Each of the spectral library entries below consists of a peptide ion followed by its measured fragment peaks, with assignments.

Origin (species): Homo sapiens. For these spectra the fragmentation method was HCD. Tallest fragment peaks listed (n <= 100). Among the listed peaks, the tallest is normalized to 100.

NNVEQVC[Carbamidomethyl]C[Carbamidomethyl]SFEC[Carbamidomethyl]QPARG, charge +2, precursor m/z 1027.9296
mz 1826.780 abund 5
mz 1727.696 abund 42 y14
mz 1710.665 abund 5 y14-NH3
mz 1709.701 abund 5
mz 1598.651 abund 32 y13
mz 1581.622 abund 6 y13-NH3
mz 1580.652 abund 2 y13-H2O
mz 1470.594 abund 43 y12
mz 1417.707 abund 3
mz 1371.525 abund 100 y11
mz 1354.490 abund 6 y11-NH3
mz 1211.494 abund 34 y10
mz 1194.490 abund 3
mz 1128.552 abund 4
mz 1127.560 abund 4
mz 1126.540 abund 3
mz 1070.533 abund 4
mz 1051.462 abund 25 y9
mz 1018.978 abund 3
mz 997.466 abund 3
mz 964.430 abund 15 y8
mz 900.964 abund 3
mz 817.362 abund 18 y7
mz 799.357 abund 2 y7-H2O
mz 790.827 abund 3 y13-H2O^2
mz 688.320 abund 25 y6
mz 684.332 abund 7 b6
mz 684.211 abund 3
mz 667.301 abund 7 b6-NH3
mz 666.320 abund 3 b6-H2O
mz 650.281 abund 4
mz 639.316 abund 3
mz 585.262 abund 8 b5
mz 568.236 abund 7 b5-NH3
mz 567.254 abund 4 b5-H2O
mz 551.208 abund 4
mz 528.289 abund 12 y5
mz 511.259 abund 4 y5-NH3
mz 510.275 abund 3
mz 493.248 abund 3
mz 474.232 abund 8
mz 457.203 abund 16 b4
mz 440.178 abund 10 b4-NH3
mz 439.195 abund 4 b4-H2O
mz 423.153 abund 3
mz 412.185 abund 3
mz 400.230 abund 56 y4
mz 383.204 abund 11 y4-NH3
mz 382.211 abund 3
mz 371.154 abund 3
mz 366.139 abund 5
mz 357.178 abund 11 internal-VEQ
mz 353.146 abund 3
mz 339.167 abund 6 internal-VEQ-H2O
mz 328.162 abund 59 b3
mz 325.150 abund 3
mz 321.068 abund 3 internal-C[Carbamidomethyl]C[Carbamidomethyl]
mz 311.135 abund 18 b3-NH3
mz 310.150 abund 4 b3-H2O
mz 303.177 abund 3 y3
mz 300.166 abund 7 a3
mz 294.108 abund 4
mz 283.140 abund 12
mz 274.092 abund 5
mz 269.125 abund 4
mz 268.129 abund 3
mz 266.113 abund 5
mz 258.108 abund 7 internal-EQ
mz 244.166 abund 4
mz 242.113 abund 3
mz 240.098 abund 7 internal-EQ-H2O
mz 232.140 abund 9 y2
mz 230.077 abund 3
mz 229.093 abund 99 b2
mz 228.134 abund 4 internal-QV
mz 226.119 abund 6 internal-QP
mz 224.103 abund 3
mz 214.118 abund 5 internal-NV
mz 212.102 abund 3
mz 212.067 abund 20 b2-NH3
mz 204.087 abund 14
mz 201.123 abund 3
mz 201.100 abund 6 a2
mz 200.140 abund 5 internal-QV-CO
mz 195.040 abund 3
mz 188.104 abund 3
mz 186.124 abund 5 internal-NV-CO
mz 186.076 abund 6
mz 184.072 abund 11
mz 183.113 abund 3
mz 175.119 abund 7
mz 171.076 abund 7
mz 169.097 abund 3 internal-PA
mz 168.066 abund 11
mz 155.082 abund 10
mz 147.113 abund 3
mz 145.049 abund 3
mz 144.065 abund 3
mz 143.118 abund 5
mz 141.102 abund 3 internal-PA-CO
Match probability: 99%

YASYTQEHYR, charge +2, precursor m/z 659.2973
mz 1083.491 abund 61 y8
mz 1066.480 abund 13
mz 1065.489 abund 5
mz 996.455 abund 26 y7
mz 980.409 abund 4 b8
mz 833.392 abund 70 y6
mz 732.342 abund 39 y5
mz 715.323 abund 13 y5-NH3
mz 604.287 abund 25 y4
mz 557.543 abund 4
mz 542.246 abund 16 y8^2
mz 539.005 abund 6
mz 533.242 abund 15 y8-H2O^2
mz 520.998 abund 5
mz 507.975 abund 4
mz 499.234 abund 6
mz 498.735 abund 4 y7^2
mz 497.981 abund 3
mz 496.993 abund 29
mz 475.242 abund 44 y3
mz 471.991 abund 18
mz 455.966 abund 3
mz 453.978 abund 12
mz 417.197 abund 7 y6^2
mz 408.696 abund 4
mz 390.678 abund 4
mz 384.325 abund 3
mz 358.161 abund 3 y5-NH3^2
mz 338.184 abund 23 y2
mz 334.141 abund 4
mz 322.140 abund 7 b3
mz 315.041 abund 88
mz 304.130 abund 23 b3-H2O
mz 297.031 abund 13
mz 284.010 abund 33
mz 278.458 abund 3
mz 274.014 abund 11
mz 273.030 abund 6
mz 256.004 abund 6
mz 255.021 abund 6
mz 251.103 abund 5 internal-SY
mz 237.121 abund 3
mz 235.108 abund 38 b2
mz 230.113 abund 3 internal-TQ
mz 223.108 abund 40 internal-SY-CO
mz 213.993 abund 5
mz 207.113 abund 78 a2
mz 192.103 abund 3
mz 175.119 abund 22 y1
mz 155.856 abund 2
mz 139.547 abund 2
mz 136.076 abund 100 imm(Y)
mz 119.050 abund 4
mz 119.008 abund 2
mz 111.061 abund 3
Match probability: 99%

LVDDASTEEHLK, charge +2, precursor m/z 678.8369
mz 1244.571 abund 2
mz 1243.592 abund 4 y11
mz 1217.218 abund 2
mz 1211.557 abund 3
mz 1144.515 abund 76 y10
mz 1129.572 abund 3
mz 1127.507 abund 6
mz 1114.537 abund 7
mz 1108.495 abund 3
mz 1097.474 abund 2 b10
mz 1029.477 abund 14 y9
mz 1015.496 abund 6
mz 984.505 abund 2
mz 944.396 abund 9
mz 942.430 abund 7
mz 914.458 abund 18 y8
mz 900.908 abund 2
mz 885.316 abund 3
mz 878.425 abund 2
mz 856.436 abund 3
mz 843.422 abund 37 y7
mz 840.392 abund 11
mz 831.417 abund 3
mz 785.409 abund 18
mz 784.399 abund 8
mz 756.390 abund 12 y6
mz 735.374 abund 6
mz 688.348 abund 3
mz 674.818 abund 4
mz 670.332 abund 10 precursor-H2O^2 M+1
mz 669.833 abund 6 precursor-H2O^2
mz 666.323 abund 3
mz 660.826 abund 2
mz 655.338 abund 7 y5
mz 628.294 abund 2
mz 622.293 abund 22 y11^2
mz 614.292 abund 7
mz 589.273 abund 3
mz 572.761 abund 36 y10^2
mz 563.750 abund 3 y10-H2O^2
mz 558.753 abund 2
mz 558.258 abund 2
mz 552.342 abund 2
mz 526.297 abund 10 y4
mz 514.252 abund 8 b5
mz 486.255 abund 4 a5
mz 484.019 abund 2
mz 451.287 abund 3
mz 448.216 abund 3
mz 443.213 abund 7 b4
mz 429.157 abund 2
mz 416.208 abund 4
mz 415.180 abund 8
mz 401.169 abund 2 internal-VDDA
mz 397.255 abund 9 y3
mz 395.701 abund 2
mz 384.260 abund 3
mz 356.216 abund 3
mz 350.984 abund 12
mz 344.183 abund 2
mz 339.173 abund 3
mz 338.210 abund 2
mz 330.130 abund 2 internal-VDD
mz 328.186 abund 16 b3
mz 326.168 abund 2
mz 325.035 abund 2
mz 310.212 abund 4
mz 305.181 abund 3
mz 302.099 abund 3 internal-DDA
mz 299.170 abund 8
mz 298.025 abund 7
mz 260.197 abund 7 y2
mz 258.146 abund 2
mz 256.998 abund 3
mz 256.014 abund 11
mz 255.018 abund 2
mz 243.134 abund 3
mz 231.097 abund 2 internal-TE
mz 228.134 abund 2
mz 227.176 abund 17
mz 226.118 abund 2
mz 215.140 abund 14
mz 213.994 abund 2
mz 213.160 abund 55 b2
mz 213.140 abund 2
mz 204.135 abund 2
mz 201.123 abund 3
mz 200.139 abund 8
mz 199.181 abund 12
mz 197.129 abund 6
mz 185.165 abund 100 a2
mz 183.113 abund 2
mz 175.119 abund 6
mz 173.129 abund 12
mz 147.113 abund 13 y1
mz 136.076 abund 7
mz 130.087 abund 3 y1-NH3
mz 129.102 abund 9 y1-H2O
mz 120.081 abund 11
mz 110.072 abund 3 imm(H)
Match probability: 99%

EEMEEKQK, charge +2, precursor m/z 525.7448
mz 921.442 abund 3 y7
mz 904.374 abund 7 b7
mz 887.357 abund 8 b7-NH3
mz 886.365 abund 14 b7-H2O
mz 869.348 abund 5
mz 868.355 abund 8
mz 792.396 abund 69 y6
mz 775.355 abund 10
mz 774.384 abund 5 y6-H2O
mz 757.348 abund 2
mz 756.369 abund 2
mz 739.325 abund 2
mz 664.306 abund 2
mz 661.354 abund 55 y5
mz 646.291 abund 14
mz 645.332 abund 1
mz 644.337 abund 11
mz 643.343 abund 22 y5-H2O
mz 642.396 abund 1
mz 629.269 abund 5
mz 628.281 abund 7
mz 626.318 abund 11
mz 625.335 abund 5
mz 608.308 abund 5
mz 535.253 abund 1
mz 532.312 abund 54 y4
mz 518.233 abund 7 internal-MEEK
mz 516.740 abund 100 precursor-H2O^2
mz 515.248 abund 7 internal-EEKQ
mz 514.301 abund 16 y4-H2O
mz 508.728 abund 3
mz 508.233 abund 9
mz 507.733 abund 7
mz 501.167 abund 11 b4-H2O
mz 499.221 abund 2
mz 498.226 abund 5
mz 497.232 abund 11
mz 483.154 abund 2
mz 481.210 abund 1
mz 480.215 abund 5
mz 479.220 abund 3
mz 473.171 abund 2
mz 461.223 abund 3 y7^2
mz 452.219 abund 11 y7-H2O^2
mz 443.211 abund 1
mz 404.217 abund 2
mz 403.268 abund 35 y3
mz 396.701 abund 22 y6^2
mz 390.135 abund 23 b3
mz 388.189 abund 5 y6-NH3^2
mz 387.193 abund 5
mz 386.245 abund 5 y3-NH3
mz 386.204 abund 13 internal-EKQ
mz 385.259 abund 9 y3-H2O
mz 379.185 abund 2
mz 378.691 abund 4
mz 372.124 abund 46 b3-H2O
mz 370.177 abund 2
mz 369.179 abund 11
mz 368.232 abund 3
mz 368.193 abund 5 internal-EKQ-H2O
mz 356.215 abund 2
mz 354.113 abund 4
mz 351.169 abund 5
mz 350.184 abund 2
mz 344.129 abund 3
mz 322.174 abund 9 y5-H2O^2
mz 313.664 abund 2
mz 296.126 abund 11
mz 278.114 abund 8
mz 275.173 abund 29 y2
mz 261.091 abund 47 internal-EM
mz 259.094 abund 44 b2
mz 258.146 abund 45 y2-NH3
mz 257.162 abund 26 y2-H2O
mz 244.065 abund 4
mz 243.082 abund 6 internal-EM-H2O
mz 241.083 abund 46 b2-H2O
mz 240.159 abund 2
mz 240.135 abund 47
mz 239.151 abund 16
mz 233.097 abund 8 internal-EM-CO
mz 231.099 abund 38 a2
mz 231.077 abund 2
mz 223.072 abund 4
mz 222.125 abund 11
mz 215.086 abund 3
mz 213.088 abund 19
mz 205.098 abund 4
mz 195.114 abund 3
mz 195.078 abund 27
mz 195.061 abund 1
mz 188.075 abund 4
mz 168.066 abund 5
mz 167.082 abund 15
mz 147.114 abund 23 y1
mz 130.087 abund 21 y1-NH3
mz 130.050 abund 4
mz 129.103 abund 66 y1-H2O
mz 129.066 abund 11
Match probability: 99%

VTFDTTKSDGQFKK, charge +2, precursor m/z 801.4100
mz 1456.701 abund 7 b13 M+1
mz 1455.700 abund 5 b13
mz 1402.698 abund 19 y12 M+1
mz 1401.697 abund 19 y12
mz 1384.660 abund 3 y12-NH3
mz 1327.605 abund 13 b12
mz 1255.616 abund 22
mz 1254.638 abund 23 y11
mz 1240.628 abund 8
mz 1236.620 abund 4 y11-H2O
mz 1180.533 abund 8
mz 1170.611 abund 14
mz 1139.602 abund 18 y10
mz 1109.519 abund 4
mz 1108.515 abund 4
mz 1107.685 abund 7
mz 1084.583 abund 4
mz 1057.523 abund 3
mz 1047.621 abund 49
mz 1038.560 abund 26 y9
mz 1017.486 abund 7
mz 996.481 abund 8
mz 995.465 abund 18 b9
mz 993.497 abund 4
mz 980.439 abund 7
mz 960.598 abund 3
mz 942.615 abund 5
mz 937.514 abund 25 y8
mz 892.445 abund 3
mz 865.410 abund 3
mz 847.502 abund 7
mz 841.403 abund 3
mz 809.415 abund 36 y7
mz 792.408 abund 36 precursor-H2O^2
mz 791.409 abund 3 y7-H2O
mz 787.161 abund 3
mz 784.388 abund 13
mz 783.396 abund 16
mz 764.354 abund 3
mz 751.876 abund 43 y13^2
mz 743.361 abund 10 y13-NH3^2
mz 737.367 abund 9
mz 722.386 abund 3 y6
mz 701.352 abund 46 y12^2
mz 692.843 abund 11 y12-NH3^2
mz 692.340 abund 4
mz 685.400 abund 23
mz 663.310 abund 8
mz 655.301 abund 5 b12-H2O^2
mz 630.387 abund 3
mz 628.312 abund 5
mz 627.819 abund 11 y11^2
mz 620.821 abund 35
mz 619.315 abund 3
mz 608.353 abund 8
mz 607.359 abund 31 y5
mz 604.345 abund 11
mz 589.830 abund 9
mz 589.330 abund 3
mz 586.341 abund 3
mz 575.314 abund 12
mz 570.307 abund 17 y10^2
mz 554.339 abund 12
mz 553.839 abund 4
mz 546.255 abund 4 b5-H2O
mz 541.262 abund 9
mz 524.315 abund 29
mz 500.234 abund 3
mz 470.220 abund 4
mz 463.218 abund 13 b4
mz 452.215 abund 10
mz 447.187 abund 9
mz 444.279 abund 4
mz 442.196 abund 13
mz 422.276 abund 12 y3
mz 364.188 abund 7
mz 364.150 abund 13 internal-TFD
mz 358.198 abund 23
mz 348.189 abund 3 b3
mz 332.192 abund 4
mz 330.181 abund 13 b3-H2O
mz 279.134 abund 9
mz 276.171 abund 20 internal-FK
mz 275.207 abund 18 y2
mz 263.104 abund 4 internal-FD
mz 249.124 abund 3 internal-TF
mz 230.150 abund 4 internal-TK
mz 227.103 abund 9
mz 221.129 abund 9 internal-TF-CO
mz 201.123 abund 36 b2
mz 199.108 abund 4
mz 183.113 abund 10 b2-H2O
mz 173.129 abund 40 a2
mz 147.113 abund 26 y1
mz 136.076 abund 12
mz 130.086 abund 15 y1-NH3
mz 129.102 abund 100 y1-H2O
mz 128.107 abund 8
mz 120.081 abund 53 imm(F)
mz 110.072 abund 10
Match probability: 90%

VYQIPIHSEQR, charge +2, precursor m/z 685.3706
mz 1156.435 abund 15
mz 1155.433 abund 13
mz 1108.593 abund 3
mz 1107.603 abund 6 y9
mz 1090.590 abund 1
mz 1070.548 abund 5
mz 1013.372 abund 1
mz 1012.388 abund 3
mz 1011.382 abund 2
mz 979.542 abund 11 y8
mz 962.512 abund 2 y8-NH3
mz 866.454 abund 100 y7
mz 865.446 abund 1
mz 855.455 abund 2
mz 849.426 abund 4 y7-NH3
mz 848.437 abund 2 y7-H2O
mz 780.489 abund 2
mz 769.409 abund 4 y6
mz 768.428 abund 3
mz 753.430 abund 3
mz 725.408 abund 2
mz 711.414 abund 1
mz 692.339 abund 3 internal-PIHSEQ
mz 676.357 abund 2 precursor-H2O^2
mz 675.344 abund 3
mz 657.323 abund 2
mz 656.309 abund 8 y5
mz 635.840 abund 4 y10^2
mz 613.327 abund 2
mz 579.251 abund 2
mz 554.308 abund 2 y9^2
mz 546.291 abund 3 y9-NH3^2 M+1
mz 545.792 abund 2 y9-NH3^2
mz 539.311 abund 2
mz 519.258 abund 6 y4
mz 504.290 abund 4 b4
mz 490.273 abund 3 y8^2
mz 476.290 abund 1 a4
mz 459.264 abund 1
mz 448.218 abund 3
mz 433.731 abund 11 y7^2
mz 433.214 abund 1
mz 432.221 abund 1 y3
mz 430.095 abund 1
mz 405.217 abund 1 internal-YQI
mz 391.201 abund 43 b3
mz 359.033 abund 1
mz 349.154 abund 1
mz 348.206 abund 2 internal-PIH
mz 333.191 abund 4
mz 328.662 abund 3 y5^2
mz 325.190 abund 3
mz 310.179 abund 2
mz 303.180 abund 8 y2
mz 301.131 abund 1
mz 292.165 abund 1
mz 292.132 abund 12 internal-YQ
mz 263.141 abund 12 b2
mz 258.147 abund 1
mz 251.152 abund 2 internal-IH
mz 244.095 abund 2
mz 242.152 abund 3 internal-QI
mz 238.121 abund 1
mz 235.146 abund 15 a2
mz 224.142 abund 1
mz 223.110 abund 2
mz 215.140 abund 1
mz 214.156 abund 6 internal-QI-CO
mz 213.161 abund 5
mz 211.146 abund 2 internal-IP
mz 205.099 abund 2
mz 201.125 abund 1
mz 199.146 abund 1
mz 197.130 abund 2
mz 196.146 abund 1
mz 185.166 abund 19
mz 183.150 abund 2 internal-IP-CO
mz 181.098 abund 1
mz 177.103 abund 1
mz 175.121 abund 8 y1
mz 171.150 abund 5
mz 171.115 abund 2
mz 159.093 abund 1
mz 147.114 abund 3
mz 136.077 abund 17 imm(Y)
mz 130.088 abund 2
mz 129.104 abund 6
mz 120.082 abund 17
mz 110.073 abund 10 imm(H)
Match probability: 99%